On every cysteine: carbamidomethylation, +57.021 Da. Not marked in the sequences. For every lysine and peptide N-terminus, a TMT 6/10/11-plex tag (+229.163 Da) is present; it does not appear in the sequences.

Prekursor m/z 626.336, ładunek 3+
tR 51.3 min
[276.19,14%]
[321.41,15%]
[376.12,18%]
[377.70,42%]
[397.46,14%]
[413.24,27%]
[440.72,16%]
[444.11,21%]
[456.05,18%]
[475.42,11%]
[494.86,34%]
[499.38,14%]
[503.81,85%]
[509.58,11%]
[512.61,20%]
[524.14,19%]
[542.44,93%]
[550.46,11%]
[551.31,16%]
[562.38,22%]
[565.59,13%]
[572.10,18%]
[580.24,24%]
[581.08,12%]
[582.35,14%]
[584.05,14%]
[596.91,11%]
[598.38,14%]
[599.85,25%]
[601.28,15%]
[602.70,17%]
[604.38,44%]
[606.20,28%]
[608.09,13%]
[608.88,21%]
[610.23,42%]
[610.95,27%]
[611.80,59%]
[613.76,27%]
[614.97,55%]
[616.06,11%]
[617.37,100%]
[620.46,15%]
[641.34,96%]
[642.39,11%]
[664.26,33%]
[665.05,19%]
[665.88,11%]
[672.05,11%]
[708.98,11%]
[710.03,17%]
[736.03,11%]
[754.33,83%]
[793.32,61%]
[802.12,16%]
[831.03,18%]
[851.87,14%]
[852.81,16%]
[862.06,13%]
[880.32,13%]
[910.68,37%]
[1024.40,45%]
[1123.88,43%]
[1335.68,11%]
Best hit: SFSLESSGVLVEHTR 0.99
Elemental formula: C79[13C]4H134N21[15N]O27; Calculated monoisotopic mass: 1875.9893 Da; Backbone bonds with an ion: 11 of 14; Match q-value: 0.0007; From protein: WD repeat-containing protein 90 (Wdr90, Q6ZPG2); Position in protein: 830-844; Observed mass: 1875.986 Da; Order taken from the database: S1-S3, L4-E5
Ion assignments: 276.19: y2 | 321.41: y5^2+ | 377.70: y6^2+ | 413.24: y3 | 456.05: y8^2+ | 475.42: b7-H2O^2+ | 499.38: y9^2+ | 503.81: b8-H2O^2+ | 512.61: b8^2+ | 542.44: y4 | 551.31: b3 | 562.38: b9^2+ | 620.46: prec-H2O^3+ | 641.34: y5 | 642.39: y5 isotope | 664.26: b4 or y12^2+ | 754.33: y6 | 793.32: b5 | 851.87: b14^2+ | 880.32: b6 | 910.68: y8 | 1024.40: b8 | 1335.68: b11

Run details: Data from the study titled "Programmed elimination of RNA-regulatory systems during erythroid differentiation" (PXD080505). The study's record names Homo sapiens and Mus musculus. The sample: material: sorted blood reticulocytes; method: TMT multiplexed, SPS-MS3 with FAIMS; fraction: BPRP fraction 06. Protease used: trypsin. Tandem mass spectra were obtained by CID. Fragments were measured at unit resolution, so match them within 0.5 m/z.